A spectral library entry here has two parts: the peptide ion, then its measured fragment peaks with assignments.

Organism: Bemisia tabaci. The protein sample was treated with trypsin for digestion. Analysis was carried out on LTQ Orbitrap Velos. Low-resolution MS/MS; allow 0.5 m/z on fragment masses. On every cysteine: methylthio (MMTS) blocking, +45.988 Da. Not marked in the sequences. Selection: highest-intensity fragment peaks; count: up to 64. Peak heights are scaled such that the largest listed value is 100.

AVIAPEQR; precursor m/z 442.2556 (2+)
143.06 7 a2
171.10 14 b2
185.10 3
239.20 8
265.22 7 y4++
284.36 26 b3
285.38 2
303.41 1
327.45 7
355.51 41
357.52 100 y6++
362.04 12
370.97 3
383.22 4
384.17 2
391.81 3
406.95 2 y7++
412.95 4
418.75 1
424.88 18
426.80 3
432.59 3
433.78 12
435.49 2
529.24 85 y4
530.21 7 y4 isotope
581.38 2 b6
600.25 74 y5
601.23 10 y5 isotope
605.36 1
650.38 1
653.39 2
713.37 57 y6
714.36 8 y6 isotope
ID confidence: 99%

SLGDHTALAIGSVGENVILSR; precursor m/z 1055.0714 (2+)
664.31 12 b7-H2O
682.36 8
701.54 7
777.49 13
795.32 20 b8
830.51 7 y7
848.35 15 b9-H2O
859.92 10
866.39 37 b9
867.38 8 b9 isotope
868.90 12 y17++
869.57 7
887.39 37 y8
888.41 11 y8 isotope
921.78 21
945.59 8
951.46 6 a10
961.44 19 b10-H2O
963.74 6
979.43 55 b10
980.43 11 b10 isotope
981.68 8
982.49 14
986.55 9 y9
987.55 8
1027.99 6
1033.27 6
1034.14 7
1036.52 29 b11
1037.42 20 b11 isotope
1038.53 9
1039.42 7
1040.40 12
1042.99 8
1045.97 12 parent-H2O++
1073.42 22 y10
1074.52 6 y10 isotope
1112.36 6 y11-H2O
1123.41 5 b12
1130.46 100 y11
1131.43 42 y11 isotope
1202.71 9
1203.61 9
1204.49 17 b13-H2O
1205.51 9 b13-H2O isotope
1222.36 10 b13
1243.52 43 y12
1244.54 17 y12 isotope
1294.61 6
1303.37 27
1304.12 15
1314.57 51 y13
1315.57 27 y13 isotope
1381.67 49
1382.58 34
1409.71 5 y14-H2O
1417.23 10
1427.65 22 y14
1428.58 12 y14 isotope
1498.69 17 y15
1499.58 8 y15 isotope
1599.71 9 y16
1600.73 7 y16 isotope
1734.72 9 b18
ID confidence: 99%

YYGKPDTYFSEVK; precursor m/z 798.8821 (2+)
246.31 1
299.31 7
327.39 2
349.46 1
359.44 3
384.50 3
444.51 1
462.34 1
494.27 2 b4-H2O
512.22 4 b4
543.50 2
584.30 2
585.36 2
607.38 3 y10++
609.32 2
620.42 2
635.93 14 y11++
667.54 1
685.28 1
688.15 2
696.66 6
697.46 3
717.41 8
724.35 4 b6
749.39 1
771.43 1
772.55 2
780.58 2
781.54 11
789.15 2
790.31 20
790.93 1
816.06 3
840.34 1
873.40 7 y7
874.38 3 y7 isotope
892.46 2
939.31 2
971.38 2
988.31 3
989.36 1
1005.42 1
1011.18 1
1012.33 2
1067.33 3 y9-H2O
1068.40 1
1082.67 1
1085.39 100 y9
1086.37 46 y9 isotope
1087.30 2
1132.44 2
1133.33 1
1135.33 2 b9
1166.42 1
1213.53 1
1239.48 5
1270.43 7 y11
1271.41 5 y11 isotope
1351.40 6 b11
1352.43 4 b11 isotope
1391.50 1
1392.57 2
1450.42 4 b12
1451.41 3 b12 isotope
ID confidence: 99%

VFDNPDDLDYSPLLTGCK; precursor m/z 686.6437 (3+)
219.24 4 a2
353.60 4
389.59 31 y7++
432.96 18 y8++
454.27 13 y4
476.23 17 b4
477.27 5 b4 isotope
505.24 4 y9-H2O++
514.44 10 y9++
516.46 5 b9++
556.24 7 b5-NH3
567.24 14 y5
568.31 6 y5 isotope
583.90 5
597.88 30 b10++
618.92 11
627.37 10
632.52 18
641.40 45 b11++
642.40 6
669.41 5
670.35 5 b6-H2O
675.05 17
675.95 8
678.24 7
736.52 5
738.05 4
746.25 5 b13++
746.96 4
777.37 100 y7
778.38 45 y7 isotope
779.35 8
783.03 15 y14-H2O++
791.98 20 y14++
797.93 7
803.24 21 b7
804.33 8 b7 isotope
822.71 6
823.41 5
835.63 5
839.72 9
840.43 4
853.18 9 b15++
854.01 7
864.42 35 y8
865.49 14 y8 isotope
897.49 27 y16-H2O++
898.25 7
899.27 5
906.52 11 y16++
916.24 12 b8
917.41 4 b8 isotope
956.55 6 b17++
1027.40 10 y9
1028.39 9
1031.34 35 b9
1032.35 24 b9 isotope
1142.44 5 y10
1194.30 15 b10
1195.40 10 b10 isotope
1263.29 6
1264.40 7
1281.39 13 b11
1282.39 7 b11 isotope
ID confidence: 99%